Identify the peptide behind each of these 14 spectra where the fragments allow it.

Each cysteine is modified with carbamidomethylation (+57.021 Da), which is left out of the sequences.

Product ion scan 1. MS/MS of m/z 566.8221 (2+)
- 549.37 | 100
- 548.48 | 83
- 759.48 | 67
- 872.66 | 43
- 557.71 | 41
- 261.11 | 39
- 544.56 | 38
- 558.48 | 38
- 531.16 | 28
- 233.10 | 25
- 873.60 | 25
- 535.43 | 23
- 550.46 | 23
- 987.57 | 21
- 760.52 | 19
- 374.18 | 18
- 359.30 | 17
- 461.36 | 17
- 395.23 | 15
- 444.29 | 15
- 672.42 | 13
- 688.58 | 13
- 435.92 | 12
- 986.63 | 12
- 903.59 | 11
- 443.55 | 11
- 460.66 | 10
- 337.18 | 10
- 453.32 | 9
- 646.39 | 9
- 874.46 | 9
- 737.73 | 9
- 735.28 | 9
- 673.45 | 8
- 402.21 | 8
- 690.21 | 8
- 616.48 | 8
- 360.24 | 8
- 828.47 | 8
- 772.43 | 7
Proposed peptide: (+26.02)-SFLSQGQVLK, probability 65%
Marked peaks:
233.10 a2
261.11 b2
359.30 y3
374.18 b3
461.36 b4
544.56 y5
557.71 precursor-H2O²⁺
646.39 b6
672.42 y6
759.48 y7
760.52 y7 M+1
872.66 y8
986.63 b9

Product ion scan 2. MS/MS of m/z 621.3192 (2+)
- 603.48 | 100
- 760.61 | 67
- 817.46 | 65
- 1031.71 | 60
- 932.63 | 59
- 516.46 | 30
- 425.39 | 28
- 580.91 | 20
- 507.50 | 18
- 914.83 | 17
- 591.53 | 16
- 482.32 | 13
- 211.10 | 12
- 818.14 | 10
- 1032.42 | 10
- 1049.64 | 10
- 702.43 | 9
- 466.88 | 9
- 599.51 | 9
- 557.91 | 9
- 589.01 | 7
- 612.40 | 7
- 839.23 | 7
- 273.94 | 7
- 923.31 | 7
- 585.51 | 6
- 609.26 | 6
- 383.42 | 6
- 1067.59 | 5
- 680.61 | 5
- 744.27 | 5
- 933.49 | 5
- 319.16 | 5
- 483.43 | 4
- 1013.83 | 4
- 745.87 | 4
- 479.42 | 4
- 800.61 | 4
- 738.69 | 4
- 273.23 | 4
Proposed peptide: (+26.02)-ALVDGPCTQVR, probability 80%
Marked peaks:
211.10 b2
425.39 b4
466.88 y8²⁺
482.32 b5
483.43 b5 M+1
507.50 y9-H2O²⁺
516.46 y9²⁺
612.40 precursor-H2O²⁺
760.61 y6
800.61 y7-NH3
817.46 y7
932.63 y8
933.49 y8 M+1
1031.71 y9
1049.64 b10-H2O
1067.59 b10

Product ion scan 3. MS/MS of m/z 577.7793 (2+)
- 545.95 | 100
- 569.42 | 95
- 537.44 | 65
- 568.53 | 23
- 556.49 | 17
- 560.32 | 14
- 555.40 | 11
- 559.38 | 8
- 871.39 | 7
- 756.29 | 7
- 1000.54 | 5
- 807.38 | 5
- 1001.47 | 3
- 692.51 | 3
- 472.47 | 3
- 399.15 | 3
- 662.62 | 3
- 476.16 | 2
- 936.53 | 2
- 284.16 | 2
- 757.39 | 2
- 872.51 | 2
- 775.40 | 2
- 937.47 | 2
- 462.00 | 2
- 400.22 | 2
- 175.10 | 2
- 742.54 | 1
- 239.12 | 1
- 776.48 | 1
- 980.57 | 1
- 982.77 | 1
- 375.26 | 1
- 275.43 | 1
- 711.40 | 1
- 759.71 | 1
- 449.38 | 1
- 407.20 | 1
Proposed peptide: (+26.02)-KEDM(+15.99)TYAVR, probability 80%
Marked peaks:
175.10 y1
284.16 b2
399.15 b3
568.53 precursor-H2O²⁺
756.29 y6
757.39 y6 M+1
871.39 y7
872.51 y7 M+1
1000.54 y8
1001.47 y8 M+1

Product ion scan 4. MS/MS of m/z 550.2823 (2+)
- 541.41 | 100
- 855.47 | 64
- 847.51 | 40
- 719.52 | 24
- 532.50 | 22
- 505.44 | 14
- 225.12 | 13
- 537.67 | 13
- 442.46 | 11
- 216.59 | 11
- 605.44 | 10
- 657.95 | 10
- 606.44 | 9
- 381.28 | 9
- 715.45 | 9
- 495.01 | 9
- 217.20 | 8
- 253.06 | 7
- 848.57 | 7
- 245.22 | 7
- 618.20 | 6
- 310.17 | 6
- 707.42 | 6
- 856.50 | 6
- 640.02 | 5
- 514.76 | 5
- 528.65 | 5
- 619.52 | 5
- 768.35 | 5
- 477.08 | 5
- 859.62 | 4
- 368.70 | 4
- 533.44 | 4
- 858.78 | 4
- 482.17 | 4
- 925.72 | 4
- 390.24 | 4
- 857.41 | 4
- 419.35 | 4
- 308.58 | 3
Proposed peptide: (+26.02)-AFSYYGPLR, probability 60%
Marked peaks:
217.20 a2
245.22 b2
442.46 y4
541.41 precursor-H2O²⁺
605.44 y5
715.45 b6
768.35 y6
855.47 y7
856.50 y7 M+1

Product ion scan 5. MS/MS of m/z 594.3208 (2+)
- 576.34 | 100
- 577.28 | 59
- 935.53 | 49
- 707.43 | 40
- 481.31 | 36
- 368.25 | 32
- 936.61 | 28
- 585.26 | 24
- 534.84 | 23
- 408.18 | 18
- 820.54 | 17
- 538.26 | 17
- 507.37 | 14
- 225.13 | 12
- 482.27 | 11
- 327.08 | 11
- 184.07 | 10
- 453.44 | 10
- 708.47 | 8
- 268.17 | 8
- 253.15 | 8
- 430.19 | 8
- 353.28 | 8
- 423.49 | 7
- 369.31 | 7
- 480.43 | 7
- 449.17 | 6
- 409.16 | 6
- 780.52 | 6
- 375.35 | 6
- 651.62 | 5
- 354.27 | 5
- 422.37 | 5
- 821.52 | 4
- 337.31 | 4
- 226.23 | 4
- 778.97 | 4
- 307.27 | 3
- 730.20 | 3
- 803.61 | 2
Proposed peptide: (+26.02)-ILDILGETCK, probability 90%
Marked peaks:
225.13 a2
253.15 b2
307.27 y2
368.25 b3
369.31 b3 M+1
408.18 y3
409.16 y3 M+1
453.44 a4
481.31 b4
482.27 b4 M+1
576.34 b5-H2O
585.26 precursor-H2O²⁺
651.62 b6
707.43 y6
708.47 y6 M+1
780.52 b7
820.54 y7
821.52 y7 M+1
935.53 y8
936.61 y8 M+1

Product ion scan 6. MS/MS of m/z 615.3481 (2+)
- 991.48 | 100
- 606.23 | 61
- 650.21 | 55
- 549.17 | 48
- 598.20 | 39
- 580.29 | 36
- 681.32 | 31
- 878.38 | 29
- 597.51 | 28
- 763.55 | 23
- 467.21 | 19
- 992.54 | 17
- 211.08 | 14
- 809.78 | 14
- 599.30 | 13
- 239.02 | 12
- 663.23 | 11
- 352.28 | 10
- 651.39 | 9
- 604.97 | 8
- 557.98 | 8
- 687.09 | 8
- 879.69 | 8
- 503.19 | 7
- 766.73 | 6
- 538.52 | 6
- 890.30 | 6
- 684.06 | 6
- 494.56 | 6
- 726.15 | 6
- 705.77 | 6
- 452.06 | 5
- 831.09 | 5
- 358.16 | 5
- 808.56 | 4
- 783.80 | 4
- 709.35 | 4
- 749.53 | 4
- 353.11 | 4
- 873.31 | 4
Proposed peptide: (+26.02)-VILDLTPNYR, probability 85%
Marked peaks:
211.08 a2
239.02 b2
352.28 b3
452.06 y3
467.21 b4
549.17 y4
580.29 b5
606.23 precursor-H2O²⁺
650.21 y5
651.39 y5 M+1
663.23 b6-H2O
681.32 b6
878.38 y7
991.48 y8
992.54 y8 M+1

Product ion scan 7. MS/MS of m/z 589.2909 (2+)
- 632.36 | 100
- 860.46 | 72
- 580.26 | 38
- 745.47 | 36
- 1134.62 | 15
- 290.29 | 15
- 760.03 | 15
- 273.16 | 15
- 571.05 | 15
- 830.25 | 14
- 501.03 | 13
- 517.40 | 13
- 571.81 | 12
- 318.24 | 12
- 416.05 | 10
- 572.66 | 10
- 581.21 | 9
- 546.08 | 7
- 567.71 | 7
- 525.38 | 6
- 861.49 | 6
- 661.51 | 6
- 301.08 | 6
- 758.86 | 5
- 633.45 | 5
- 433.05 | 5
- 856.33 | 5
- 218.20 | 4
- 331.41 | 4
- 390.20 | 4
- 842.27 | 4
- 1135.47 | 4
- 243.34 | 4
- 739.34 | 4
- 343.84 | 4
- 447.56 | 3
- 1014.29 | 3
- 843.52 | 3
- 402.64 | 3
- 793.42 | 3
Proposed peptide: (+26.02)-QYDIDDAIAK, probability 50%
Marked peaks:
218.20 y2
290.29 a2
301.08 b2-NH3
318.24 b2
331.41 y3
416.05 b3-NH3
517.40 y5
580.26 precursor-H2O²⁺
632.36 y6
633.45 y6 M+1
661.51 b5
745.47 y7
830.25 b7-NH3
843.52 y8-NH3
860.46 y8
861.49 y8 M+1

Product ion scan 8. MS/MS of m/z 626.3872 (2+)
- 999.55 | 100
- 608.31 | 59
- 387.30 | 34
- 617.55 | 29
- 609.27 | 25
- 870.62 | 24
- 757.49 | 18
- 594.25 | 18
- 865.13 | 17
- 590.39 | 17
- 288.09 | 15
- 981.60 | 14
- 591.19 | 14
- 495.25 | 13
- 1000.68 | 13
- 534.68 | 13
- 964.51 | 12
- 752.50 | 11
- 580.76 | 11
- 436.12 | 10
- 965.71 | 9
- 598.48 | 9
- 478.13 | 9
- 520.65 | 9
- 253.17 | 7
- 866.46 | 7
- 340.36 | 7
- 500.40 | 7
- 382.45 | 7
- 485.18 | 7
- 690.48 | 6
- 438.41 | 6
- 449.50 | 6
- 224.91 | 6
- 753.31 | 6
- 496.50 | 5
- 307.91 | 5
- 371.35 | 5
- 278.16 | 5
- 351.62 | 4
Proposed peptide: (+26.02)-LLELQELVLR, probability 85%
Marked peaks:
253.17 b2
288.09 y2
382.45 b3
387.30 y3
436.12 y7²⁺
495.25 b4
500.40 y4
617.55 precursor-H2O²⁺
752.50 b6
753.31 b6 M+1
757.49 y6
870.62 y7
964.51 b8
965.71 b8 M+1
981.60 y8-H2O
999.55 y8
1000.68 y8 M+1

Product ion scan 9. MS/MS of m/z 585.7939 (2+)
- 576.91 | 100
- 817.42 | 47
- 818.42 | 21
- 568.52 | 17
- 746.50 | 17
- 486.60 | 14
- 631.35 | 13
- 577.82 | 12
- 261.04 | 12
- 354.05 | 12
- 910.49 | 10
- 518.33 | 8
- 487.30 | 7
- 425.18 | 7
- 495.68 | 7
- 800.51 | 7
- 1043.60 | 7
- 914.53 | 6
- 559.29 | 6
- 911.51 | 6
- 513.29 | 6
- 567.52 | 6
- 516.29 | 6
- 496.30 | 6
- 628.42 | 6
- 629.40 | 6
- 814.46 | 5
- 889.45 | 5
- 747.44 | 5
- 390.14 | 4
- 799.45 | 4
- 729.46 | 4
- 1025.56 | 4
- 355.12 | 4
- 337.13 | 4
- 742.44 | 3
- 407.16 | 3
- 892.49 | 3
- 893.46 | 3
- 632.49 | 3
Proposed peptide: YW(+3.99)ADIKENK, probability 90%
Marked peaks:
261.04 y2
354.05 b2
355.12 b2 M+1
390.14 y3
407.16 b3-H2O
425.18 b3
518.33 y4
576.91 precursor-H2O²⁺
631.35 y5
632.49 y5 M+1
729.46 y6-NH3
746.50 y6
747.44 y6 M+1
799.45 y7-H2O
800.51 y7-NH3
817.42 y7
818.42 y7 M+1
892.49 b7-H2O
910.49 b7
911.51 b7 M+1

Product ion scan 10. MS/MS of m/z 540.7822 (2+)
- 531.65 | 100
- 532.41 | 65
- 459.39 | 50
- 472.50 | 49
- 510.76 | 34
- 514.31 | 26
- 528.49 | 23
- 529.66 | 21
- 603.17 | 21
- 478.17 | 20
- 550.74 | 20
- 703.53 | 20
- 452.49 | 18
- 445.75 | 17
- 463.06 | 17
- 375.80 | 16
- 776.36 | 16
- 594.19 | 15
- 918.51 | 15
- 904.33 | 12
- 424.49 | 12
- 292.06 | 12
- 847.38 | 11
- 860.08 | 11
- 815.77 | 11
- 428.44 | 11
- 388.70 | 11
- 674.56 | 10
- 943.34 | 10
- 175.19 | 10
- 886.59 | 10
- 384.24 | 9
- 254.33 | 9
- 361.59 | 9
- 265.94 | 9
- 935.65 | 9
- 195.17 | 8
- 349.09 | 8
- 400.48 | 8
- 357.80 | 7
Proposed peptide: none found

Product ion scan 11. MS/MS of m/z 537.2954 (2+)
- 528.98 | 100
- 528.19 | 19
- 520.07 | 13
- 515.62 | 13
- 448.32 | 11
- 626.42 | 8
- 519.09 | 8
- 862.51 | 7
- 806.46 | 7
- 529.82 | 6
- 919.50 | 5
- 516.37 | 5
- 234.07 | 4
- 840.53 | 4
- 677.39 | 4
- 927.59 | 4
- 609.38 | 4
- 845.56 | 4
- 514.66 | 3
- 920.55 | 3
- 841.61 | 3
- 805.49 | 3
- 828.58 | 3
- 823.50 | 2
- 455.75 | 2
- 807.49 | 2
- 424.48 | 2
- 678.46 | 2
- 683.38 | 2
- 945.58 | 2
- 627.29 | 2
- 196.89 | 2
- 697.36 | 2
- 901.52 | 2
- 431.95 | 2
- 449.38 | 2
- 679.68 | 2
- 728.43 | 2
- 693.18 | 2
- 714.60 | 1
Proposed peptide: (+26.02)-KLENDTISK, probability 85%
Marked peaks:
234.07 y2
448.32 y4
449.38 y4 M+1
528.19 precursor-H2O²⁺
609.38 b5-NH3
626.42 b5
627.29 b5 M+1
677.39 y6
678.46 y6 M+1
806.46 y7
807.49 y7 M+1
823.50 b7-NH3
840.53 b7
901.52 y8-H2O
919.50 y8
920.55 y8 M+1
927.59 b8

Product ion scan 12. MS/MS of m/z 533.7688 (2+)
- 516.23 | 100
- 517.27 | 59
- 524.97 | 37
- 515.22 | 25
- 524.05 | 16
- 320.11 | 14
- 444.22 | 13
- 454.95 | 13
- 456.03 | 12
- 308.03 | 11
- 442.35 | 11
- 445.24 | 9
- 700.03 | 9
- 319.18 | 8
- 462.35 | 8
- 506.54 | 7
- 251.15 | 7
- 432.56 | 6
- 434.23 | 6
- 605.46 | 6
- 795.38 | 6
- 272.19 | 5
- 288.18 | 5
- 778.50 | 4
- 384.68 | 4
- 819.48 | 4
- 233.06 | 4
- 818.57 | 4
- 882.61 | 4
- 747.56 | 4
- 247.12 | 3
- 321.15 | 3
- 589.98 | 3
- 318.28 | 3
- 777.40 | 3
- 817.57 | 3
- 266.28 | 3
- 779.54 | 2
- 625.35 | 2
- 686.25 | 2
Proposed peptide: SPSW(+3.99)YGIPR, probability 85%
Marked peaks:
434.23 a4
442.35 y4
444.22 b4-H2O
462.35 b4
524.97 precursor-H2O²⁺
605.46 y5
625.35 b5
777.40 b7-H2O
882.61 y7

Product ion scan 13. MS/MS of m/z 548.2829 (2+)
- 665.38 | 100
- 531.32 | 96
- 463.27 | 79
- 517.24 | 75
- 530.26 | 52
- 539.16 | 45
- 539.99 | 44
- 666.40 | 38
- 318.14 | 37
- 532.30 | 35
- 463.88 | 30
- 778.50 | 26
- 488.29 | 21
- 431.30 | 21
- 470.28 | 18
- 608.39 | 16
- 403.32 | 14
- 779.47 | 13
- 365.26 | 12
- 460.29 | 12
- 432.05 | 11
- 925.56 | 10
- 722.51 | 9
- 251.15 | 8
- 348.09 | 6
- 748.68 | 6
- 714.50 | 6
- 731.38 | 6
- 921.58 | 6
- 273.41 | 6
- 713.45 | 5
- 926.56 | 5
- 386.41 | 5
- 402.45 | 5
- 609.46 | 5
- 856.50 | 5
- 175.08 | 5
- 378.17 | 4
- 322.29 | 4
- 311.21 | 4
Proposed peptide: GIFLGDQW(+3.99)R, probability 90%
Marked peaks:
175.08 y1
318.14 b3
365.26 y2
403.32 a4
431.30 b4
460.29 a5
463.27 y7²⁺
470.28 b5-H2O
488.29 b5
539.16 precursor-H2O²⁺
608.39 y4
609.46 y4 M+1
665.38 y5
666.40 y5 M+1
713.45 b7-H2O
714.50 b7-NH3
731.38 b7
778.50 y6
779.47 y6 M+1
921.58 b8
925.56 y7
926.56 y7 M+1

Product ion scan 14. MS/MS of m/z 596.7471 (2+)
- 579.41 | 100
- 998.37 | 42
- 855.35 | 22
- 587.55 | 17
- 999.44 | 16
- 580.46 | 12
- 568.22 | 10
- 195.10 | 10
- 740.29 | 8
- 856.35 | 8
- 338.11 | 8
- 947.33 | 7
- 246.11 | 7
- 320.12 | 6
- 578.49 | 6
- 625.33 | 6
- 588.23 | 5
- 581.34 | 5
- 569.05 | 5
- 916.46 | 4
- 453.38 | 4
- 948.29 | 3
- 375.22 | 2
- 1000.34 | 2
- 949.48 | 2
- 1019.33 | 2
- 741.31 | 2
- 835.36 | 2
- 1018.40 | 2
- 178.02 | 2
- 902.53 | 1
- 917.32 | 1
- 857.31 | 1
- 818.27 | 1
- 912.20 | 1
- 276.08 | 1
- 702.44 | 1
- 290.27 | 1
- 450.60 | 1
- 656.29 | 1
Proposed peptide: GHE(+14.02)DDSYEAR, probability 90%
Marked peaks:
195.10 b2
246.11 y2
320.12 b3-H2O
338.11 b3
375.22 y3
568.22 b5
569.05 b5 M+1
587.55 precursor-H2O²⁺
625.33 y5
740.29 y6
741.31 y6 M+1
818.27 b7
855.35 y7
856.35 y7 M+1
947.33 b8
948.29 b8 M+1
998.37 y8
999.44 y8 M+1
1018.40 b9

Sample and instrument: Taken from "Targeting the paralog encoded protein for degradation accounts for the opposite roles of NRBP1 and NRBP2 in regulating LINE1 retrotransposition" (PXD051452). The sample comes from Homo sapiens. The proteins had been digested by trypsin. Fragment m/z values are accurate only to about 0.5.